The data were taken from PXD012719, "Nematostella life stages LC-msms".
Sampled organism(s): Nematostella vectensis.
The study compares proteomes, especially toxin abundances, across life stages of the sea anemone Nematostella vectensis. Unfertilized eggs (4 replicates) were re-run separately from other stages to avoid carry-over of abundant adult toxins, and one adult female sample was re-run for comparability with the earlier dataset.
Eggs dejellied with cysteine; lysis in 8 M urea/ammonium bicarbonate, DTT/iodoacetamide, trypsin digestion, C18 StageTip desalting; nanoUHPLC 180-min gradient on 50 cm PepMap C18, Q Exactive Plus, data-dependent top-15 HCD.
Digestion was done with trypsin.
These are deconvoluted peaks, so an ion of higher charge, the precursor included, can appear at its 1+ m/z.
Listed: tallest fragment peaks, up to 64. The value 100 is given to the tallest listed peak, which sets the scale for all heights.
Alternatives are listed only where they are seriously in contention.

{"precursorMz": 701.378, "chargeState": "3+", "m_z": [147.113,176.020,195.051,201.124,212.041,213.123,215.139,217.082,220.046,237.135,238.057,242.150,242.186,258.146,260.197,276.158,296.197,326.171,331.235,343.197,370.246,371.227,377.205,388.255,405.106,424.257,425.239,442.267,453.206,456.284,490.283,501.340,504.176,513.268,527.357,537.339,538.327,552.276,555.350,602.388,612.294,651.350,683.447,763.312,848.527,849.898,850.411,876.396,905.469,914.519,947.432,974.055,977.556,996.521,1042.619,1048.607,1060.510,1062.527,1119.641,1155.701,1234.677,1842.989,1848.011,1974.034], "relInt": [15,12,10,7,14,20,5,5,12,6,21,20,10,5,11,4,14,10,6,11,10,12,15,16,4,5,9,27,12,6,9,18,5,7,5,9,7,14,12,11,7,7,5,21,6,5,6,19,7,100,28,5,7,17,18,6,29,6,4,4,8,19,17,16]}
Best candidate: KMC[+57.0215]DEVIALKPDLVITEK (confidence 99%)
PTMs: carbamidomethylation on C3 | Chemical formula: C92H160N22O29S2 | Matched intensity: 44% | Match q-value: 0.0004 | Neutral mass: 2101.112 Da | Order not shown by the fragments: C3-V6, P11-V14
Peak labels: 147.113 y1 +K; 276.158 y2 +E; 377.205 y3 +T; 490.283 y4 +I; 914.519 y8; 1042.619 y9 +K; 1155.701 y10 +L; 1842.989 y16; 1974.034 y17 +M; 763.312 b6; 876.396 b7 +I; 947.432 b8 +A; 1060.510 b9 +L; 258.146 y2-H2O; 237.135 y4-NH3 2+; 905.469 b16-NH3 2+; 326.171 internal-PDL; 405.106 internal-C[+57.0215]DE; 425.239 internal-PDLV; 504.176 internal-C[+57.0215]DEV; 538.327 internal-PDLVI